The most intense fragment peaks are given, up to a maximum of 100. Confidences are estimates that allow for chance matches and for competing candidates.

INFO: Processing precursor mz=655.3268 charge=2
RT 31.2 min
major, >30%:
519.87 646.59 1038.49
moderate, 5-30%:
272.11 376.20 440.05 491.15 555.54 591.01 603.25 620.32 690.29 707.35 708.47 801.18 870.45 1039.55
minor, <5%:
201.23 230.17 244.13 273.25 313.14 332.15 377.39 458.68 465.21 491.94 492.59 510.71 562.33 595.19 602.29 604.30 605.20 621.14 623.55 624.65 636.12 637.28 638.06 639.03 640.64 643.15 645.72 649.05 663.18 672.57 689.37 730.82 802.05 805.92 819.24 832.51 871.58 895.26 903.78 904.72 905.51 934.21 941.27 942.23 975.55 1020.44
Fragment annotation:
376.20	y1
491.15	y2
620.32	y3
707.35	y4
870.45	y5
1038.49	y7
519.87	y7++
555.54	y8++
591.01	y9++
272.11	b3
440.05	b5
603.25	b6
819.24	b8
934.21	b9
510.71	y7-H2O++
244.13	a3
646.59	p-H2O++
377.39	y1 iso1
604.30	b6 iso1
621.14	y3 iso1
708.47	y4 iso1
871.58	y5 iso1
1039.55	y7 iso1
Leading candidate: (ac)-SAAPAYSEDK(tmt)
Match confidence: 99%
PTMs: acetylation on the N-terminus and a TMT 6/10/11-plex tag on K10
Calculated mass: 1308.6401 Da
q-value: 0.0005
Precursor neutral mass: 1308.639 Da
Stretches of unproven order: P4-A5

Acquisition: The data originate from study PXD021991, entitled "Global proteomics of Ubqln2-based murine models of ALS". Species listed for the study: Homo sapiens and Mus musculus. The proteins were cleaved with trypsin. Fragmentation: CID. The fragment scans are low resolution (about ±0.5 m/z).